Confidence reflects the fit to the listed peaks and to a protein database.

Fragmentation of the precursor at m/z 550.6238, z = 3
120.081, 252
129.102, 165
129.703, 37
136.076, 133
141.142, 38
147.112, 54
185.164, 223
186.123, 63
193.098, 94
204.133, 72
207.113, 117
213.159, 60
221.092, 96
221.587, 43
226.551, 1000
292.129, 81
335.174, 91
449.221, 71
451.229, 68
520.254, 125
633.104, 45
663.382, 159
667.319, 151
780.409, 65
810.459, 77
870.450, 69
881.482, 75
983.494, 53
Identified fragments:
y1: 147.11
y2: 204.13
y3: 335.17
y4: 449.22
y5: 520.25
y6: 667.32
y7: 780.41
b2: 213.16
b8: 870.45
y1-18: 129.10
y2-18: 186.12
a2: 185.16
imm F: 120.08
Leading candidate: LVGKDVEELFANMGK (99%)
Mods: none | Mass error: +0.1 ppm | Bonds covered: 8 of 14 | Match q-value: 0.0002 | Stretches of unproven order: L1-V2, G3-E8

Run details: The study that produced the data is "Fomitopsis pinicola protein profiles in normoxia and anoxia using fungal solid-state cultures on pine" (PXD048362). The material is from Fomitopsis pinicola. Digestion enzyme: trypsin. Instrument for these spectra: Orbitrap Exploris 480.